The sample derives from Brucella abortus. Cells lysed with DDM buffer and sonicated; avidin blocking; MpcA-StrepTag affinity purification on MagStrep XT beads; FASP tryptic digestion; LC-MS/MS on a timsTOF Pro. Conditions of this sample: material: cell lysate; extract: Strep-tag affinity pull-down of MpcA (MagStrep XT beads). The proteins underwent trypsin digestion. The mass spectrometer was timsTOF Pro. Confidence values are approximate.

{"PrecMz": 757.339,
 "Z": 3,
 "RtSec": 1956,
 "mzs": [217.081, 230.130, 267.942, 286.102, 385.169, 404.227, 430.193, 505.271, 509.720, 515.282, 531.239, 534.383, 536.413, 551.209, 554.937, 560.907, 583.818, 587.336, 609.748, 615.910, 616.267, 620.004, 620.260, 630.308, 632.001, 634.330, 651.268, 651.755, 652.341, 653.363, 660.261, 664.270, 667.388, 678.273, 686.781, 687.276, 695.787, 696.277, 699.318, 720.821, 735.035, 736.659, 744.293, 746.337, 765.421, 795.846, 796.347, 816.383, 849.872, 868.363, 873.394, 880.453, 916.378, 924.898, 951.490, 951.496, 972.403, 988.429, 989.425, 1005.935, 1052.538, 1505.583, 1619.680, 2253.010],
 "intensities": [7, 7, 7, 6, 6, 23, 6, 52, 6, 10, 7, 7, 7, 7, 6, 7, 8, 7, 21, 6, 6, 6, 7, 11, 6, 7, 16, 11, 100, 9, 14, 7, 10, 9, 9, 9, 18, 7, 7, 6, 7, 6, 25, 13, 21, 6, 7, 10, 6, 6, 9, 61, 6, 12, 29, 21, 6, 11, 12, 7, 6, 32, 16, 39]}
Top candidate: SIKDADDAGDDDTADIFTAASR (0.99)
Elemental formula: C92H144N26O41
Calculated mass: 2268.9982 Da
Explained intensity: 64%
Bond coverage: 12 of 21
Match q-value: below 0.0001
From protein: Dps family protein (BruAb1_2123, Q57AB5)
Protein positions: 127-148
Organism: Brucella abortus
Order taken from the database: S1-A5, D7-A8, A19-R22
Fragment ions: int DT (217.081) | y4+ (404.227) | int KDAD (430.193) | y5+ (505.271) | b5+ (515.282) | b12++ (609.748) | b6+ (630.308) | y6-H2O+ (634.330) | b13-H2O++ (651.268) | b13-NH3++ (651.755) | y6+ (652.341) | b13++ (660.261) | b14-H2O++ (686.781) | b14-NH3++ (687.276) | b14++ (695.787) | y13++ (699.318) | b15-H2O++ (744.293) | y7+ (765.421) | b8+ (816.383) | b9+ (873.394) | y8+ (880.453) | b18-H2O++ (924.898) | y9+ (951.490) | b10+ (988.429) | b10+ iso1 (989.425) | y10+ (1052.538) | b15+ (1505.583)